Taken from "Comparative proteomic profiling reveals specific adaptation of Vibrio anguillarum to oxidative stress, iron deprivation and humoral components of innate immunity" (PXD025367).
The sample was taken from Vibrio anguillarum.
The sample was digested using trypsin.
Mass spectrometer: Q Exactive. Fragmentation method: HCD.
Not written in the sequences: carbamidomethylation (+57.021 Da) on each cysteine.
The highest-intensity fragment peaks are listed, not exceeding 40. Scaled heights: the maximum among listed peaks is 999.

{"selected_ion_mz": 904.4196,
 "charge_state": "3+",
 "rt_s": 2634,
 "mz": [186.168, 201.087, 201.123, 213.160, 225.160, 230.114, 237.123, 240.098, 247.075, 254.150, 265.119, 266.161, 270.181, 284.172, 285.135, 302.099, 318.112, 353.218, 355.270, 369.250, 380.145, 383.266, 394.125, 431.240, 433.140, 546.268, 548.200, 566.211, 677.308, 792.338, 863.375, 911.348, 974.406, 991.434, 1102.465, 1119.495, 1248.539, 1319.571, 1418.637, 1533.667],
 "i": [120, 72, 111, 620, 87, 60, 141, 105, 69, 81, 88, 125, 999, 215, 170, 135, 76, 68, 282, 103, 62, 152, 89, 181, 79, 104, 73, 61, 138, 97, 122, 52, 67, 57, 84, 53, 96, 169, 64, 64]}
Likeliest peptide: LVGIVTYDDAMDVAEQQADMDFHK
Posterior probability: 0.99
PTMs: none | Elemental formula: C117H179N29O41S2 | Theoretical neutral mass: 2710.2255 Da | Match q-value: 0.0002 | Organism: Vibrio anguillarum | Measured neutral mass: 2710.237 Da
Assignments: y2 +HK = 284.172; y3 +F = 431.240; y4 +D = 546.268; y5 +M = 677.308; y6 +D = 792.338; y7 +A = 863.375; y8 +Q = 991.434; y9 +Q = 1119.495; y10 +E = 1248.539; y11 +A = 1319.571; y12 +V = 1418.637; y13 +D = 1533.667; b2 +LV = 213.160; b3 +G = 270.181; b4 +I = 383.266; y2-H2O = 266.161; y8-NH3 = 974.406; y9-NH3 = 1102.465; a4 = 355.270; internal-AE = 201.087; internal-VT = 201.123; internal-TY-CO = 237.123; internal-MD = 247.075; internal-TY = 265.119; internal-FH = 285.135; internal-DDA = 302.099; internal-DAM = 318.112; internal-VGIV = 369.250; internal-TYD = 380.145; internal-YDD = 394.125; internal-DDAM = 433.140